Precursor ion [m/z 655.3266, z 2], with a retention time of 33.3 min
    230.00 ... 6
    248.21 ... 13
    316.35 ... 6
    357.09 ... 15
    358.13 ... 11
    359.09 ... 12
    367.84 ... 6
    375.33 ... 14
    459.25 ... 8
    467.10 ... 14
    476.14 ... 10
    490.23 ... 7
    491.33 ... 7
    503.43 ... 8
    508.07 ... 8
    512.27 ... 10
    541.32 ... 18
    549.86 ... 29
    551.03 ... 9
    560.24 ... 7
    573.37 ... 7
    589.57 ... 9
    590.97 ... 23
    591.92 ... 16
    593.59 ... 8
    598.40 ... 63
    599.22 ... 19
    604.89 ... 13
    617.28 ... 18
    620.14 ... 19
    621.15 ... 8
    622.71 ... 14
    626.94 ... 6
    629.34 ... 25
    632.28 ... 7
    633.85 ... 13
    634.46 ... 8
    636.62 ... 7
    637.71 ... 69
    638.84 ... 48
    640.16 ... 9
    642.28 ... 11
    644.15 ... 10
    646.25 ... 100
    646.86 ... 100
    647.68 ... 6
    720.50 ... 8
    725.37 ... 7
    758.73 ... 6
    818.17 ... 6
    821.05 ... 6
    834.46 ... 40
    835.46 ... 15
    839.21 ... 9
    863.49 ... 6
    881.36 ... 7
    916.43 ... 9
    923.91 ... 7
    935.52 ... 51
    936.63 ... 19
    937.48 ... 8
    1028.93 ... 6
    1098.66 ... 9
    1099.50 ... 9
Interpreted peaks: p-H2O++ 646.25 | y10++ 598.40 | y8 935.52 | y7 834.46 | y9++ 549.86 | y8 13C 936.63 | y7 13C 835.46 | b3 375.33 | y2 248.21 | b4 476.14 | b8-NH3 916.43 | y9 1098.66 | b4-NH3 459.25 | y6 720.50 | y4 490.23
Suggested sequence: NPYTNETIETK
Confidence: very high
Formula: C56H88N14O22
Precursor mass error: +14.4 ppm
Bond coverage: 7 of 10
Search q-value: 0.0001
Precursor neutral mass: 1308.639 Da
Residues the ladder does not order: E6-T7, I8-E9, T10-K11

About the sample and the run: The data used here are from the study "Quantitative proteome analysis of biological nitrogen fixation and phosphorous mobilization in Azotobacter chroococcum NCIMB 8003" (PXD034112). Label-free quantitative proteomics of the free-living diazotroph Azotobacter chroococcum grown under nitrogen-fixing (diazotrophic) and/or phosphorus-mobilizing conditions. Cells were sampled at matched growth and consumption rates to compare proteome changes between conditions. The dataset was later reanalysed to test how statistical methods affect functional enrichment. Cells washed in phosphate buffer, sonicated, proteins precipitated with 2D Clean-Up kit, resuspended in urea buffer; label-free LC-MS/MS on Orbitrap Fusion. For digestion, trypsin was used. The instrument was Orbitrap Fusion, and the fragmentation method was CID. Fragment m/z values are accurate only to about 0.5.